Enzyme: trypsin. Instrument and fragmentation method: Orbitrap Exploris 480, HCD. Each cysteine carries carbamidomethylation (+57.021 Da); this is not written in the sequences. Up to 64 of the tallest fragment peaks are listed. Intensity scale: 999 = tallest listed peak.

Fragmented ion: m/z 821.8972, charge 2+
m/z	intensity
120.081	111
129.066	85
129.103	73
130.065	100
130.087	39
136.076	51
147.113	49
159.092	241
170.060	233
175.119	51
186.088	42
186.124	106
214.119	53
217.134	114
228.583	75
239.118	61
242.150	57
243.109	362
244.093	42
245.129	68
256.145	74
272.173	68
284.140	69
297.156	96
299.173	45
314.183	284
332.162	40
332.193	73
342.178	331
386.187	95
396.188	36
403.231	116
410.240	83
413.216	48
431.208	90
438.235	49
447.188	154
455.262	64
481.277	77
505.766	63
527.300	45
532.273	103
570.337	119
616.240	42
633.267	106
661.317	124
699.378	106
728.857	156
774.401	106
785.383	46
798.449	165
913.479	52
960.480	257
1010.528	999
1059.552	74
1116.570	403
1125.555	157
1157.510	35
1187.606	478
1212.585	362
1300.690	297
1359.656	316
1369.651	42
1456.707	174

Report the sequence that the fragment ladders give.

Given a precursor m/z of 821.8972 and a charge of 2+, the neutral mass equals 1641.780 Da.

y-ion series, C-terminus onward, starting at 19.018 (water plus a proton):
y1 175.119: +156.101 = R
y2 272.173: +97.054 = P
y? 570.337: +298.164 = a gap, left open
y? 699.378: +129.041 = E
y? 798.449: +99.071 = V
y? 913.479: +115.030 = D
y? 1010.528: +97.049 = P
y? 1125.555: +115.027 = D
y? 1212.585: +87.030 = S
y? 1359.656: +147.071 = F
y? 1456.707: +97.051 = P
From the final y ion to the whole peptide (MH+): 186.08 = W

Reading from the N-terminal end, the b series starts at a proton (1.007):
b2 284.140: +283.133 = perhaps P + W (order unknown)
b3 431.208: +147.068 = F
b5 633.267: +202.059 = perhaps A + M, or D + S (order unknown)

Partial sequence: WPFSDPDVE[gap 298.164]PR.

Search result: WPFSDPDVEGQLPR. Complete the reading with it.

298.164: GQL, 298.164 by calculation
Total: 1641.779 Da calculated, 1641.780 Da from the precursor.

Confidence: 0.99
Assignments: immonium F = 120.08 | immonium W = 159.09 | y1 = 175.12 | a2 = 256.15 | y2 = 272.17 | b2 = 284.14 | internal GQL = 299.17 | internal PFS = 332.16 | b3 = 431.21 | internal PFSD = 447.19 | y9++ = 505.77 | y5 = 570.34 | b5 = 633.27 | y6 = 699.38 | y13++ = 728.86 | y7 = 798.45 | y8 = 913.48 | y9 = 1010.53 | y10 = 1125.56 | y11 = 1212.59 | y12 = 1359.66 | y13 = 1456.71